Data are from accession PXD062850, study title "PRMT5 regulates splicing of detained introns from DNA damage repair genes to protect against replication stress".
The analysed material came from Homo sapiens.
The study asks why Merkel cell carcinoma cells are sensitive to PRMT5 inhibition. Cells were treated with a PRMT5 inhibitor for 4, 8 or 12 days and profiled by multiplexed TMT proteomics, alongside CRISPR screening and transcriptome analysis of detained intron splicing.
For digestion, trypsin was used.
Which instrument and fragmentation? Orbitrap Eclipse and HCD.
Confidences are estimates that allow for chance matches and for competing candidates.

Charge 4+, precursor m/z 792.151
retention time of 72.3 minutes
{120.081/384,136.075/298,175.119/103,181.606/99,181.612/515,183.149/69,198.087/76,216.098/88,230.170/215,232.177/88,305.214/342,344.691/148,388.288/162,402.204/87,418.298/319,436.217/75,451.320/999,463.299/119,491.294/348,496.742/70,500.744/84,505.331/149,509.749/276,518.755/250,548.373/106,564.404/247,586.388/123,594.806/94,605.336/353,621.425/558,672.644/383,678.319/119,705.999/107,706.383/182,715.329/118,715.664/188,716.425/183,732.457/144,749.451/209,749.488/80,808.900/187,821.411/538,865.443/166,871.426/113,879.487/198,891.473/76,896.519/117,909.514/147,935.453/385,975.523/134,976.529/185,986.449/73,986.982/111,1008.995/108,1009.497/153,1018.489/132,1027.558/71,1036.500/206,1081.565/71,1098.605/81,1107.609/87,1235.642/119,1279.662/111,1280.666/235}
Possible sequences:
#1 (tmtpro)-WNTDNTLGTEIAIEDQIC(cam)QGLK(tmtpro) with a potassium ion in place of a proton (+37.956 Da); the site is not settled | 90%
Species: Homo sapiens; Measured neutral mass: 3164.575 Da
Fragment ions: {"cleaved tag": 305.21, "y1": 451.32, "a1": 463.30, "b1": 491.29, "y2": 564.40, "b2": 605.34, "y3": 621.43, "b3": 706.38, "y4-NH3": 732.46, "y4": 749.49, "y11^2+": 808.90, "b4": 821.41, "y12^2+": 865.44, "y5": 909.51, "b5": 935.45, "y15^2+": 1009.00, "y15^2+ 13C": 1009.50, "b6-H2O": 1018.49, "b6": 1036.50}